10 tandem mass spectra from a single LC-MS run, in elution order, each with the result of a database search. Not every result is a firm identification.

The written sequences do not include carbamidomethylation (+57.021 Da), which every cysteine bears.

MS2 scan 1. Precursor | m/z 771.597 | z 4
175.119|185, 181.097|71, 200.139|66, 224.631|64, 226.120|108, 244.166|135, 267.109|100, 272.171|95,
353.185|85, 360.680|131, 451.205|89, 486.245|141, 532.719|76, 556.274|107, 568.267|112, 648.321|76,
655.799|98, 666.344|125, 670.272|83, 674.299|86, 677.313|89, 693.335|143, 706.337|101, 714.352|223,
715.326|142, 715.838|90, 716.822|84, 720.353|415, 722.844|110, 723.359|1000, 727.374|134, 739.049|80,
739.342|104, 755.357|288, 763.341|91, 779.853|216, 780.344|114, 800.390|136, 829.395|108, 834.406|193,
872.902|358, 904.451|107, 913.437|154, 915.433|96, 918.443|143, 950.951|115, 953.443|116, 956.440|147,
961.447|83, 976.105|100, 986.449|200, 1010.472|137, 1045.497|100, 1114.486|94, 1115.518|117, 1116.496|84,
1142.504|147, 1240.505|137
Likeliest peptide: S(ph)ASQERSLDEGVSVEGEKEHEPHSSHR, probability 55%; SAS(ph)QERSLDEGVSVEGEKEHEPHSSHR, probability 20%; SASQERS(ph)LDEGVSVEGEKEHEPHSSHR, probability 20%
The peaks do not settle the modification site.
Fragment ions, assuming the first: 175.119: y1, 267.109: internal EH, 360.680: y6^2, 486.245: y4, 670.272: b12^2, 677.313: y18^3, 706.337: y12-18^2, 714.352: b14-98^2, 715.326: y12^2, 720.353: y6, 763.341: b14^2, 779.853: y13^2, 829.395: y14^2, 834.406: y22^3, 872.902: y15^2, 913.437: y16-18^2, 950.951: y17^2, 956.440: b9-98, 986.449: y8, 1115.518: y9, 1142.504: b11-98, 1240.505: b11

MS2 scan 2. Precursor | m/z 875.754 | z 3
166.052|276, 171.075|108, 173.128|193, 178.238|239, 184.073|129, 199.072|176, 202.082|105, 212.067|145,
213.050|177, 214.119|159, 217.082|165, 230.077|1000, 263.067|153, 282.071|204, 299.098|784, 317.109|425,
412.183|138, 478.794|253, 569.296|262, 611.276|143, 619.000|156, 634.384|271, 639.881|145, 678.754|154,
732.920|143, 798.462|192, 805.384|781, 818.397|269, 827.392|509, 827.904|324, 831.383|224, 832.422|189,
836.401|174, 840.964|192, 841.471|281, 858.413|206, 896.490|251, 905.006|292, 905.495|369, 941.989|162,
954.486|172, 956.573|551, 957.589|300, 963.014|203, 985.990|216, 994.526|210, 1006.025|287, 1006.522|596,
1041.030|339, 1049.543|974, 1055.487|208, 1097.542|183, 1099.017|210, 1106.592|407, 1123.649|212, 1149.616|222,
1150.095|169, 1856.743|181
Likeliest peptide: NDSLSSDQSESVRPS(ph)PPKPHRPK, probability 85%
Bond coverage: 4 of 22
Fragment ions: 202.082: a2, 212.067: b2-18, 213.050: b2-17, 230.077: b2, 299.098: b3-18, 317.109: b3, 412.183: b4-18, 478.794: y8^2, 634.384: y5, 639.881: y11-98^2, 840.964: y15-98^2, 841.471: y15-98^2+i, 905.006: y16-98^2, 956.573: y8, 1006.025: y18-98^2, 1006.522: y18-98^2+i, 1049.543: y19-98^2

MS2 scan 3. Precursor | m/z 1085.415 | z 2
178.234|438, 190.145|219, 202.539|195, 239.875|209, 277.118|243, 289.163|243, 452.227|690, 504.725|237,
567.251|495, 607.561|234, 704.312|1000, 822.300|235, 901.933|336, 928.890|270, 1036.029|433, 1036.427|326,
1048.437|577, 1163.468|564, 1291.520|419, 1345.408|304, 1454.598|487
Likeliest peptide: SQGS(ph)FEYQDTQDHDYGGR, probability 65%; S(ph)QGSFEYQDTQDHDYGGR, probability 30%
The peaks do not settle the modification site.
Fragment ions, assuming the first: 277.118: internal FE, 289.163: y3, 452.227: y4, 567.251: y5, 704.312: y6, 928.890: y16-98^2, 1036.427: prec-98^2, 1048.437: y9, 1163.468: y10, 1291.520: y11, 1454.598: y12

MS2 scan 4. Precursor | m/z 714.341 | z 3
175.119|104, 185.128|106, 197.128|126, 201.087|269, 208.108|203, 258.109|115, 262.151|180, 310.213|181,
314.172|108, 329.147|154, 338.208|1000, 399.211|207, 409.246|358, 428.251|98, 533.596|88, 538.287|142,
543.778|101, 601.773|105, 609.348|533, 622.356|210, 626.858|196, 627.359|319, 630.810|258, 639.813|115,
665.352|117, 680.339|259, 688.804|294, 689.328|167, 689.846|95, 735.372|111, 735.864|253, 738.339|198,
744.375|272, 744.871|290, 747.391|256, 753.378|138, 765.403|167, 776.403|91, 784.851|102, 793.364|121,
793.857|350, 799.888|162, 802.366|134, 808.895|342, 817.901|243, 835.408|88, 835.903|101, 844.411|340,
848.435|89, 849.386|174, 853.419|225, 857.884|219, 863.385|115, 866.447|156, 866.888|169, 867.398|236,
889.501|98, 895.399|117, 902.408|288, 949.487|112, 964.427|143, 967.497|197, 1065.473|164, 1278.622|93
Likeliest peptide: (pyro)-QLLAEQVSSHTTSS(ph)PLHSR, probability 50%; (pyro)-QLLAEQVSSHTT(ph)SSPLHSR, probability 45%
The peaks do not settle the modification site.
Fragment ions, assuming the first: 175.119: y1, 185.128: internal LA, 197.128: a2, 201.087: internal AE, 258.109: internal EQ, 262.151: y2, 310.213: a3, 314.172: internal LAE, 329.147: internal AEQ, 338.208: b3, 399.211: y3, 409.246: b4, 538.287: b5, 601.773: y10^2, 609.348: y5, 630.810: b12-18^2, 688.804: y12^2, 738.339: y13^2, 753.378: y14-98^2, 793.364: y14-18^2, 793.857: y14-17^2, 802.366: y14^2, 817.901: y15-98^2, 853.419: y16-98^2, 857.884: y15-18^2, 863.385: y7, 866.447: y8-98, 866.888: y15^2, 902.408: y16^2, 964.427: y8, 967.497: y9-98, 1065.473: y9

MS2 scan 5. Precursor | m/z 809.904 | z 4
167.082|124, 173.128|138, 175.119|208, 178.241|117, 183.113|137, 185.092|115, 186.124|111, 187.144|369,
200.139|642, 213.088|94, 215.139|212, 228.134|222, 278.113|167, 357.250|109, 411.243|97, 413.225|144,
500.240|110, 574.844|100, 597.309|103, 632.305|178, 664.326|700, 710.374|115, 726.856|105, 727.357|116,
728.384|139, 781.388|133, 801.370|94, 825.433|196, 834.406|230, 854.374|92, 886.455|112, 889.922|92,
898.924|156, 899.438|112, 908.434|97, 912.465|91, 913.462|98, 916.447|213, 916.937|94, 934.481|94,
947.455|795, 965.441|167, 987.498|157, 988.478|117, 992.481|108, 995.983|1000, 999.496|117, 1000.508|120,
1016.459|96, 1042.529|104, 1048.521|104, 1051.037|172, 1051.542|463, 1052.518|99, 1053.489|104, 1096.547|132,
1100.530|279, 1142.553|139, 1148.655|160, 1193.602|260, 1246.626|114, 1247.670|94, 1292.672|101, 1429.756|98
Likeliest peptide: KKLS(ph)PPSISIDPPESQGPRPPCSPGVCLR, probability 75%; KKLSPPS(ph)ISIDPPESQGPRPPCSPGVCLR, probability 10%; KKLSPPSIS(ph)IDPPESQGPRPPCSPGVCLR, probability 5%
The peaks do not settle the modification site.
Fragment ions, assuming the first: 175.119: y1, 574.844: b11-98^2, 664.326: y18^3, 726.856: y13^2, 727.357: y13^2+i, 834.406: y15^2, 889.922: y16-18^2, 898.924: y16^2, 912.465: b17-18^2, 947.455: y17^2, 995.983: y18^2, 1000.508: b9-18, 1053.489: y19^2, 1096.547: b20^2, 1142.553: y10, 1148.655: b11-98, 1246.626: b11

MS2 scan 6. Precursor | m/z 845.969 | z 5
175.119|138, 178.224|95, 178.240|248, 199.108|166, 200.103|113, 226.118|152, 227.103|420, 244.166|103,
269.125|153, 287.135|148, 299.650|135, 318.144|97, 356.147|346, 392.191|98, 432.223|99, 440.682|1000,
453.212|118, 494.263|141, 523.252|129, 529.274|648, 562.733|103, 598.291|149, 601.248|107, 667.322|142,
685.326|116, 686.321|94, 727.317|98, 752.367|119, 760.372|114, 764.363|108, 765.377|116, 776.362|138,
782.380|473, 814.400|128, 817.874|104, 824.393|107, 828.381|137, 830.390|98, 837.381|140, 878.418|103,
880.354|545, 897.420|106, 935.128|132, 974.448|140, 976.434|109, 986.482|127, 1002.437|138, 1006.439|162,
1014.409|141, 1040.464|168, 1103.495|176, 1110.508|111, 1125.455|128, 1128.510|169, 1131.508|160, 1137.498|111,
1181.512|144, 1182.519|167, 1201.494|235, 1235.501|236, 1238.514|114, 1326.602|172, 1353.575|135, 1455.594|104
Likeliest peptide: ASQPS(ph)PPAQEAGYSTLAQSYTPDHPSELPEEPSS(ph)PQER, probability 65%; ASQPSPPAQEAGYSTLAQSYT(ph)PDHPSELPEEPSS(ph)PQER, probability 10%
The peaks do not settle the modification site.
Fragment ions, assuming the first: 175.119: y1, 199.108: internal TP, 200.103: internal AQ, 226.118: internal QP, 227.103: internal PE, 269.125: b3-18, 287.135: b3, 299.650: y5-98^2, 356.147: internal PEE, 432.223: y3, 440.682: y7^2, 453.212: b5-98, 523.252: internal PPAQE, 529.274: y4, 598.291: y5-98, 685.326: y6-98, 782.380: y7-98, 880.354: y7, 1040.464: y9-98, 1103.495: b12-98, 1137.498: y30^3, 1181.512: y20^2, 1201.494: b12, 1235.501: y10

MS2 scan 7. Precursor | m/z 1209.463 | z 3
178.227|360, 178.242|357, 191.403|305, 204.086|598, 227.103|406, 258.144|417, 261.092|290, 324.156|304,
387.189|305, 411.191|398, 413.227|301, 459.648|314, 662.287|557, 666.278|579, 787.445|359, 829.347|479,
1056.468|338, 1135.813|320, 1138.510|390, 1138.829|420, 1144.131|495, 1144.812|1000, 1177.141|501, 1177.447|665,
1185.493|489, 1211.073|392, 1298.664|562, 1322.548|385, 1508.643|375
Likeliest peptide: MQS(ph)IARDS(ph)DEGSEEEFFDAHENLYCTEEK, probability 25%; MQSIARDS(ph)DEGS(ph)EEEFFDAHENLYCTEEK, probability 15%; MQS(ph)IARDSDEGS(ph)EEEFFDAHENLYCTEEK, probability 15%
The peaks do not settle the modification site.
Fragment ions, assuming the first: 258.144: y2-18, 387.189: y3-18, 666.278: y5, 829.347: y6, 1056.468: y8, 1185.493: y9, 1322.548: y10, 1508.643: y12

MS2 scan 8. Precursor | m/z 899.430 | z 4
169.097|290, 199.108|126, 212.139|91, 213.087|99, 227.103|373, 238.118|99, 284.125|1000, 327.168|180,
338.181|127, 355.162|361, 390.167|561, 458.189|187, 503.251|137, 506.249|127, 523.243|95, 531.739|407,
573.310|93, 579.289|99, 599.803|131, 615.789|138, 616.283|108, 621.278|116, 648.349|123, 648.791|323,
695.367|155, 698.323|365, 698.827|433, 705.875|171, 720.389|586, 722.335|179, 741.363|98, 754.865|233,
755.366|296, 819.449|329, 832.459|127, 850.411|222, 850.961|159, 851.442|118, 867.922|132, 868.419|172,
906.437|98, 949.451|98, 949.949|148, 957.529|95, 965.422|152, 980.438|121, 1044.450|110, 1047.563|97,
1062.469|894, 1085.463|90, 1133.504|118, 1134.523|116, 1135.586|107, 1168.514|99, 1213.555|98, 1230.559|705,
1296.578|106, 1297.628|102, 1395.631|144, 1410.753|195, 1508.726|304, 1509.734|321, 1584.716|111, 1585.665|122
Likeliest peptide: SLHTAS(ph)PSHGIQVLPEYLPADAPAPDQTDSSGQK, probability 70%; SLHT(ph)ASPSHGIQVLPEYLPADAPAPDQTDSSGQK, probability 15%
The peaks do not settle the modification site.
Fragment ions, assuming the first: 169.097: internal PA, 199.108: internal PE-28, 213.087: internal PD, 227.103: internal PE, 284.125: internal PAD, 338.181: b3, 355.162: internal PADA, 390.167: internal PEY, 503.251: internal LPEY, 506.249: y5, 531.739: y10^2, 579.289: b6-98, 599.803: b12-98^2, 615.789: y12^2, 621.278: y6, 648.791: b12^2, 698.323: b13^2, 698.827: b13^2+i, 705.875: b14-98^2, 722.335: y7, 754.865: b14^2, 755.366: b14^2+i, 867.922: b16^2, 868.419: b16^2+i, 949.451: b17^2, 949.949: b17^2+i, 965.422: y9, 1044.450: y10-18, 1062.469: y10, 1133.504: y11, 1168.514: b11, 1230.559: y12, 1296.578: b12, 1395.631: b13, 1410.753: b14-98, 1508.726: b14, 1509.734: b14+i, 1584.716: y16

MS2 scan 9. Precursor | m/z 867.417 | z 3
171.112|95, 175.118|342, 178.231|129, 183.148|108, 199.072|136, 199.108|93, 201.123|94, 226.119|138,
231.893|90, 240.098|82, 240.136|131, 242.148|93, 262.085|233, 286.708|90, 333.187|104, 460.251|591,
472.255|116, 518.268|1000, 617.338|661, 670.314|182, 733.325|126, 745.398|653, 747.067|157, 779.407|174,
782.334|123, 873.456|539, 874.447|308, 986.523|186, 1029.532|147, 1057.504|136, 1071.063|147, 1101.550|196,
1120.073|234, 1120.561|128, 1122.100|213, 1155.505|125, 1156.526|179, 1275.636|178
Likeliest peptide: TCFS(ph)PNRVIGLSSDLQQVGGASAR, probability 90%
Bond coverage: 11 of 23
Fragment ions: 171.112: internal IG, 175.118: y1, 201.123: internal LS, 242.148: internal LQ, 262.085: b2, 333.187: y3, 518.268: y6, 617.338: y7, 745.398: y8, 873.456: y9, 986.523: y10, 1101.550: y11, 1155.505: b9, 1275.636: y13

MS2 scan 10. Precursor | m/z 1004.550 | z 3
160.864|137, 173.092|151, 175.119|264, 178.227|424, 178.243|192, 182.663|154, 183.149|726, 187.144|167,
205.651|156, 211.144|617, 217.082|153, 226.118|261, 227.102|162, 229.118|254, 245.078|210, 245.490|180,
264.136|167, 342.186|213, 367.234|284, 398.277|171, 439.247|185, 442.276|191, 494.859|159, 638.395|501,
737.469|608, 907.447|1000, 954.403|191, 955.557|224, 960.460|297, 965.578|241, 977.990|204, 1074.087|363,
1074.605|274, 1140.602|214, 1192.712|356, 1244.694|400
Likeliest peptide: SKPIPIMPAS(ph)PQKGHAVNLLDVPVPVAR, probability 65%; S(ph)KPIPIMPASPQKGHAVNLLDVPVPVAR, probability 20%
The peaks do not settle the modification site.
Fragment ions, assuming the first: 175.119: y1, 342.186: internal PIM, 367.234: internal VPVA, 442.276: y4, 638.395: y6, 737.469: y7, 955.557: y18^2, 965.578: y9, 1192.712: y11, 1244.694: y24-98^2

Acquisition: Material from Mus musculus was analysed. Sample details: strain: C57; material: sensorimotor cortex homogenate; treatment: monomeric alpha-synuclein (control); time: 3 months post-injection; extract: phosphopeptide enrichment (PolyMAC). Protease used: trypsin. Fragmentation was carried out by HCD, with Orbitrap Fusion Lumos as the instrument.